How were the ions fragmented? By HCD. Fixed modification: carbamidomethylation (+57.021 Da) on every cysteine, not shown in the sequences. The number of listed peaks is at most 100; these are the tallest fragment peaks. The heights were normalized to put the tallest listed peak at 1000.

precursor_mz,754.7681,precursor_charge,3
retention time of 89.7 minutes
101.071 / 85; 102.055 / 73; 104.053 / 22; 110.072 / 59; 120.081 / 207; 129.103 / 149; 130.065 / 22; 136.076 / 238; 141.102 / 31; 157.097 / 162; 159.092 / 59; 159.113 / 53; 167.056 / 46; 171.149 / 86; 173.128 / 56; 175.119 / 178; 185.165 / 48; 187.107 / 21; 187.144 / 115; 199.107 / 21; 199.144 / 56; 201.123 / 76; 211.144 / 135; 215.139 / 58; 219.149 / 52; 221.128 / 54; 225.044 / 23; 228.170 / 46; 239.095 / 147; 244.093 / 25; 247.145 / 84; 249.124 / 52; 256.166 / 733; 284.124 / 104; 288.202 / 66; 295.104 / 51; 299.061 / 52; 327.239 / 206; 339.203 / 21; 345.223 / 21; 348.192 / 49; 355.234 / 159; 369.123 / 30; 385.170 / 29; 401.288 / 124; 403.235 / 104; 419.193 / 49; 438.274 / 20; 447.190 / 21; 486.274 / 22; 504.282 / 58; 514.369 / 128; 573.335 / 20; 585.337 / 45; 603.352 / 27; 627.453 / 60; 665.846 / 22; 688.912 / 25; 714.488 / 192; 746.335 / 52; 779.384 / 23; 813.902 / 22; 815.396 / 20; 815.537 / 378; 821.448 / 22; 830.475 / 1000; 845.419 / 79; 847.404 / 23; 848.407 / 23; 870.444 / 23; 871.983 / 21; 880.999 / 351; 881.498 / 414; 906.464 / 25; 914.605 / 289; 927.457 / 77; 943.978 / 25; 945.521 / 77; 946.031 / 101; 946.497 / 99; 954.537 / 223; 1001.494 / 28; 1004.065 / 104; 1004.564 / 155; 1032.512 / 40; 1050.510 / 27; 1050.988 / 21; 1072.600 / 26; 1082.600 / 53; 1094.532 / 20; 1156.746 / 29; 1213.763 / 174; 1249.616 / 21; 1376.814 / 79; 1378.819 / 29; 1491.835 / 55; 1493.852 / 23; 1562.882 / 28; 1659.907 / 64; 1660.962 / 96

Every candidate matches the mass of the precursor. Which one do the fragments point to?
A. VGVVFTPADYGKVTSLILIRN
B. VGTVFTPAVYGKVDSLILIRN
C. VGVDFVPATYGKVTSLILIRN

VGVVFTPADYGKVTSLILIRN, candidate A.

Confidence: very high
Annotated peaks: 120.08: F immonium, 129.10: a2, 136.08: Y immonium, 157.10: b2, 171.15: VV-CO internal, 173.13: VT-CO internal, 199.11: TP internal, 199.14: VV internal, 201.12: VT internal, 219.15: VF-CO internal, 221.13: FT-CO internal, 228.17: a3, 247.15: VF internal, 249.12: FT internal, 256.17: b3, 284.12: PAD internal, 327.24: a4, 348.19: VFT internal, 355.23: b4, 385.17: TPAD internal, 403.24: GVVF internal, 447.19: PADY internal, 585.34: b6-H2O, 603.35: b6, 688.91: y12²⁺, 830.48: y15²⁺, 871.98: y16-H2O²⁺, 881.00: y16²⁺, 881.50: y16²⁺ isotope, 945.52: y17-H2O²⁺, 946.03: y17-NH3²⁺, 954.54: y17²⁺, 1004.07: y18²⁺, 1004.56: y18²⁺ isotope, 1156.75: y10, 1213.76: y11, 1376.81: y12, 1491.84: y13, 1562.88: y14